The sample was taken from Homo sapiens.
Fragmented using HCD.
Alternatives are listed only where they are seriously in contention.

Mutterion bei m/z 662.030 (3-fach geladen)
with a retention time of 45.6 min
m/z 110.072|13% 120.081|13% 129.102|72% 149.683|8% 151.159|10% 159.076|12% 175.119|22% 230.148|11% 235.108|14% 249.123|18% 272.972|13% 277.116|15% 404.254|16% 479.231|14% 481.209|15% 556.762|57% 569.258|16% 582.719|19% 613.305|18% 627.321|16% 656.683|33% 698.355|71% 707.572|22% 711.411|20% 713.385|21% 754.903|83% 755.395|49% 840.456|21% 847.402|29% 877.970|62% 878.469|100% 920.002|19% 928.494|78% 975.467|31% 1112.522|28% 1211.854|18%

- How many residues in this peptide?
  17 residues.

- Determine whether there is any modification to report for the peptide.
  Nope.

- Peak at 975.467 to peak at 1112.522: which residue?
  The gap is 137.055, which matches histidine (H), residue mass 137.059.

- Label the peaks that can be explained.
  y1 +R = 175.119; y5 = 627.321; y7 +GY = 847.402; y8 +Q = 975.467; y9 +H = 1112.522; y9 2+ = 556.762; y10 2+ +L = 613.305; y12 2+ +GL = 698.355; y13 2+ +L = 754.903; y15 2+ +FV = 877.970; y16 2+ +T = 928.494; b2 +KT = 230.148; y8-H2O 2+ = 479.231; internal TF = 249.123; immonium H = 110.072; immonium F = 120.081; y15 2+ 13C = 878.469

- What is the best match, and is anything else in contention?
  KTFVLGLLHQGYHSLDR
Confidence: 99%

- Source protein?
  Ubiquitin carboxyl-terminal hydrolase 38 (USP38, Q8NB14), residues 82 to 98.

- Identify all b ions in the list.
  b2.

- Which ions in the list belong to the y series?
  y1, y5, y7, y8, y9, y10, y12, y13, y15 and y16.